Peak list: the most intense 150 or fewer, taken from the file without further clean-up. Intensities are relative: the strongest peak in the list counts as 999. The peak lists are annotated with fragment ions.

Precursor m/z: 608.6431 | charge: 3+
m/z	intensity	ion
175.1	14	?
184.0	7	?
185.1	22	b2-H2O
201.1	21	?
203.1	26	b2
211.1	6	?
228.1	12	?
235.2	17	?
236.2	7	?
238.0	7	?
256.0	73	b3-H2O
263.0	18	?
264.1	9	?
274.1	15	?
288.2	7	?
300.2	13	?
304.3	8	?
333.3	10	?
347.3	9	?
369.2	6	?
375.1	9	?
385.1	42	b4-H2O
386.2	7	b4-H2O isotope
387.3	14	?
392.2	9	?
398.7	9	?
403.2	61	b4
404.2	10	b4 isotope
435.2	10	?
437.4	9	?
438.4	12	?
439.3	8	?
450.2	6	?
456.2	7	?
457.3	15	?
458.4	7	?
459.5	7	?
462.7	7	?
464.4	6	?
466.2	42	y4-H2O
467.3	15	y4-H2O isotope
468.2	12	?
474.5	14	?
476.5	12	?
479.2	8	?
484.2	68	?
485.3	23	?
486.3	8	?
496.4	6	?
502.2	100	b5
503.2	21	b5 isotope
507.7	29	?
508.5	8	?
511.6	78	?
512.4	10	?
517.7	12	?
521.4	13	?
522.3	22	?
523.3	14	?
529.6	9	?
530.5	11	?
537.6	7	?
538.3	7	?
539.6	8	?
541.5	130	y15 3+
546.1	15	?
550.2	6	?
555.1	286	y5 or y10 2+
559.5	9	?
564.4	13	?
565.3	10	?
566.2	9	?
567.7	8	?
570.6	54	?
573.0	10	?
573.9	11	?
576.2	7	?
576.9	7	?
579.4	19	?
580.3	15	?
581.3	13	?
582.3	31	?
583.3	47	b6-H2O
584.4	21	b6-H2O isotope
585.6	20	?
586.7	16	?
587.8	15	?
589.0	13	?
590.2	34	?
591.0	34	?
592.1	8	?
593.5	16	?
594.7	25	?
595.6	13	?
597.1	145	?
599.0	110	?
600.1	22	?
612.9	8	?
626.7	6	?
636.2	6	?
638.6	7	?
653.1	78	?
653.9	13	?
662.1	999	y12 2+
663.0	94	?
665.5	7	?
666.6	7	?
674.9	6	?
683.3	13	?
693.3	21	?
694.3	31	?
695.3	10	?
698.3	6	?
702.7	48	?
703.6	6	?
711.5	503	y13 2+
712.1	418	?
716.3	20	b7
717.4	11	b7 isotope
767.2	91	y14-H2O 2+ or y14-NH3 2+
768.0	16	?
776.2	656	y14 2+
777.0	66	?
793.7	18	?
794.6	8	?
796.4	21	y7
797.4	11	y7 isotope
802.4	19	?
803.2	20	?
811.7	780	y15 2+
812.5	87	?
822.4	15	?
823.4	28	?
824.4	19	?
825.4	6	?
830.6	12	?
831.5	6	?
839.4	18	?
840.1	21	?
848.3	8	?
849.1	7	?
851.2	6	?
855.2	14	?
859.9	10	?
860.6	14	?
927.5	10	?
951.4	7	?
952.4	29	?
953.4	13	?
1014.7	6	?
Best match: DSAEVVDSPKLQAHAEK
How sure: confident
Mods: none
Elemental formula: C77H126N22O29
Bond coverage: 6 of 16
Observed mass: 1822.907 Da
Stretches of unproven order: D1-S2, V6-D7, S8-K10, L11-K17

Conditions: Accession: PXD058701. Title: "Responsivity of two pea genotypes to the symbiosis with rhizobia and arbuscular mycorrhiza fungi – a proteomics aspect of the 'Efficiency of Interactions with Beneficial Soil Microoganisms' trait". Sample species: Lathyrus oleraceus. Sample details: strain: k-3358 (low responsive); material: root; treatment: non-inoculated control; time: 4 weeks growth; medium: non-sterile soil. Digestion of the proteins employed trypsin. Tandem mass spectra were obtained on LTQ Orbitrap by means of CID fragmentation. The fragment scans are low resolution (about ±0.5 m/z).